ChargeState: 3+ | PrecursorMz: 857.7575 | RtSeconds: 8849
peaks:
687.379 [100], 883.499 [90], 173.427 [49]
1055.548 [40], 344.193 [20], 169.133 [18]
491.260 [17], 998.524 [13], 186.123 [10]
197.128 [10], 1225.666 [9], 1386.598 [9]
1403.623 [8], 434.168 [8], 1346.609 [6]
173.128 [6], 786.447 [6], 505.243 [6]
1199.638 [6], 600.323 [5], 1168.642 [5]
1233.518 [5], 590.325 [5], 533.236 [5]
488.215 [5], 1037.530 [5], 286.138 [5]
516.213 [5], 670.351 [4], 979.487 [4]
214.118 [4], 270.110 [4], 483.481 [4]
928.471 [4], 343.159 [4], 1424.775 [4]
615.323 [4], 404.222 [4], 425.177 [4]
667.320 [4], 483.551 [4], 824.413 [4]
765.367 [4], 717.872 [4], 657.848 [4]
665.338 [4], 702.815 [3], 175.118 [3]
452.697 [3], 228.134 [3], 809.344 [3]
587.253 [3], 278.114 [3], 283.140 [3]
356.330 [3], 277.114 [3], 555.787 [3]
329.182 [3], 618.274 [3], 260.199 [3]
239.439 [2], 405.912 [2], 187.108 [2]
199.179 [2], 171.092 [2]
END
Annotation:
175.118 y1
404.222 y4
491.260 y5
590.325 y6
687.379 y7
344.193 y7(2+)
786.447 y8
883.499 y9
998.524 y10
1055.548 y11
1168.642 y12
1225.666 y13
434.168 b4
533.236 b5
809.344 b7
1233.518 b10
1346.609 b11
1403.623 b12
670.351 y7-NH3
1037.530 y11-H2O
516.213 b5-NH3
1386.598 b12-NH3
505.243 a5
169.133 internal-PV-CO
187.108 internal-VS
197.128 internal-PV
228.134 internal-NL
270.110 internal-GDP
278.114 internal-YN
286.138 internal-IGD
329.182 internal-VSAA
343.159 internal-GIGD
587.253 internal-FEFY
Matches:
1. FGNDVFEFYNLGIGDPVPVSAASR (prob. 99%)
Modifications: none | Share of listed intensity explained: 72% | Source protein: GTPase Der (der, A0ABV2FV61) | Position in protein: 128-151 | Organism: Enterocloster citroniae | Measured neutral mass: 2570.251 Da

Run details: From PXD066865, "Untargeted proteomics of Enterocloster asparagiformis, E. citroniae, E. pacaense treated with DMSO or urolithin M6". Conditions of this sample: material: cell lysate; treatment: vehicle (DMSO); time: 4 h. Peptides were produced with trypsin as the protease. Spectra from Orbitrap Fusion.